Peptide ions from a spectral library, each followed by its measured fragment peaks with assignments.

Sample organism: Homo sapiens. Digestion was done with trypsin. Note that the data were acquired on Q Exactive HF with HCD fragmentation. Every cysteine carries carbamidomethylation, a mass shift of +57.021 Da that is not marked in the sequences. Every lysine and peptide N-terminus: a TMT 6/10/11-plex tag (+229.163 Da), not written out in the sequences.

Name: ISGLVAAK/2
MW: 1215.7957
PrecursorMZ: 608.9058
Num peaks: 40
110.072 6
120.081 2
155.126 3
173.150 10
186.153 10
188.166 2
208.081 5
222.157 5
229.167 3
230.170 100 cleaved tag
230.177 17
258.145 6 int. SGL
293.194 5
315.259 23 a1
343.254 21 b1
357.213 2 int. SGLV
364.231 4
376.275 21 y1
384.296 2
402.292 3 a2
430.286 12 b2
447.313 21 y2
487.308 24 b3
518.350 26 y3
572.397 17 a4
600.392 33 b4
617.419 16 y4
671.465 6 a5
699.460 25 b5
720.437 3
730.502 3 y5
770.497 17 b6
787.524 7 y6
841.535 6 b7
859.545 3
874.556 21 y7
987.641 4
1058.684 4
1061.682 2
1062.684 33
Estimated probability: 0.99

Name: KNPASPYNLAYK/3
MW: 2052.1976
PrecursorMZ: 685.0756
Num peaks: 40
110.072 63
120.081 11
136.076 17 Y immonium
230.170 100 cleaved tag
230.177 47
233.129 19 int. PY-CO
261.124 11 int. PY
294.218 10 b1^2
337.242 20
351.239 46 b2^2
375.166 25 int. PYN
376.276 60 y1
384.296 24
399.766 22 b3^2
421.287 65
435.284 57 b4^2
464.803 33
469.795 29 b5-H2O^2
472.303 11
478.800 55 b5^2
485.344 33
513.361 17
539.339 60 y2
587.428 23 b1
594.861 17
608.858 15 b7^2
610.376 63 y3
614.410 12
635.367 15
665.880 36 b8^2
701.471 34 b2
718.404 10
723.460 24 y4
736.414 23
837.503 22 y5
841.566 14 a4
869.561 17 b4
928.598 12 a5
956.593 19 b5
1097.619 17 y7
Estimated probability: 0.99

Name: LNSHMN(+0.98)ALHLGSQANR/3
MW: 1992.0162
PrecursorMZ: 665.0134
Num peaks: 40
110.072 100 H immonium
158.093 5 y1-NH3
175.119 14 y1
178.134 4
223.155 14 int. LH-CO
230.170 14 cleaved tag
251.150 15 int. LH
255.109 5
272.135 6 y2-NH3
322.187 3 int. ALH
327.200 32
341.198 19 b4^2
343.254 5 b1
406.718 5 b5^2
441.731 5 y8^2
457.297 13 b2
463.730 3
464.232 86 b6^2
499.750 23 b7^2
516.335 9 a3
526.320 5 b3-H2O
544.330 26 b3
575.290 5 y5
615.284 4 y6-NH3
632.311 50 y6
653.394 9 a4
681.389 18 b4
728.368 4 y7-NH3
745.395 44 y7
812.430 4 b5
865.428 3 y8-NH3
882.454 21 y8
927.456 31 b6
970.499 3 a7
995.538 5 y9
998.494 16 b7
1066.577 6 y10
1083.583 5 a8
1111.578 10 b8
1181.602 4 y11
Estimated probability: 0.99

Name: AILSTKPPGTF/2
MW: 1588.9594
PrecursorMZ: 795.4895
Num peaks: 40
110.072 27
120.081 6 F immonium
136.076 6
155.082 5 int. PG
155.126 4
173.150 5
175.119 6
183.149 6
185.127 4
186.153 8
188.166 5
229.167 4
230.170 100 cleaved tag
230.177 17
248.181 22
248.187 4
256.129 4 int. PGT
267.134 3 y2
273.212 12 a1
301.207 32 b1
313.243 5
371.193 4
376.276 12
385.118 4
386.296 9 a2
403.198 5 y4-H2O
414.291 29 b2
421.208 10 y4
442.139 4
518.261 42 y5
522.862 9
527.376 16 b3
536.861 12 b6^2
614.408 9 b4
697.447 5 b5-H2O
715.452 6 b5
732.482 10
890.598 5
918.596 12
1063.601 4 y8
Estimated probability: 0.99